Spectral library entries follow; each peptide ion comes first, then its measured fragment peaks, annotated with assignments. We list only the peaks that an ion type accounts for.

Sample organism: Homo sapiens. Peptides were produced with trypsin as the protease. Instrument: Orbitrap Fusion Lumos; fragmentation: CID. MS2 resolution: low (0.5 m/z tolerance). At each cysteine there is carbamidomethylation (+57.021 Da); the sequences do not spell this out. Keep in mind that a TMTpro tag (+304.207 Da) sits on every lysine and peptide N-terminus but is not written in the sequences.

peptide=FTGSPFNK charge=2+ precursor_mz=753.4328
424.2: 125 a1
451.3: 463 y1
452.3: 622 b1
553.2: 520 b2
565.3: 242 y2
610.2: 182 b3
679.3: 227 b4-H2O
697.2: 848 b4
698.1: 131 b4+i
744.4: 999 prec-H2O²⁺
792.2: 131 y4-NH3
809.3: 945 y4
810.2: 65 y4+i
941.2: 194 b6
953.3: 572 y6
1054.5: 702 y7
Reliability: very strong

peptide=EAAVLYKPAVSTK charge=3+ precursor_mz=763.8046
451.2: 72 y1
576.2: 86 b3
639.5: 230 y3
669.9: 98 y7²⁺
675.2: 76 b4
692.6: 999 b7²⁺
758.0: 93 prec-H2O³⁺
776.4: 55 b9²⁺
788.3: 147 b5
808.0: 159 y9²⁺
826.0: 209 b10²⁺
869.6: 70 b11²⁺
906.5: 512 y6
907.5: 217 y6+i
928.8: 114 y12²⁺
951.5: 51 b6
Reliability: very strong

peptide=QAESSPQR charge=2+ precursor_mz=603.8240
383.1: 273 y3-NH3
400.2: 118 y3
405.1: 79 a1
433.3: 335 b1
476.1: 40 a2
504.2: 160 b2
574.2: 831 y5
575.3: 95 y5+i
594.8: 999 prec-H2O²⁺
633.3: 620 b3
703.3: 119 y6
720.3: 114 b4
774.2: 319 y7
789.3: 179 b5-H2O
807.4: 501 b5
1032.4: 250 b7
1033.4: 59 b7+i
Reliability: very strong

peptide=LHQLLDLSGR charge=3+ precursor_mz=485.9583
278.1: 85 b2²⁺
319.2: 99 y3
330.8: 21 y6²⁺
342.2: 999 b3²⁺
390.3: 33 a1
398.8: 806 b4²⁺
418.4: 121 b1
419.4: 24 b1+i
432.2: 249 y4
451.3: 185 y8²⁺
455.3: 411 b5²⁺
480.2: 773 prec-H2O³⁺
512.7: 399 b6²⁺
519.9: 29 y9²⁺
547.3: 519 y5
555.4: 494 b2
612.9: 22 b8²⁺
660.3: 502 y6
661.3: 108 y6+i
773.3: 303 y7
774.4: 51 y7+i
901.5: 44 y8
Reliability: very strong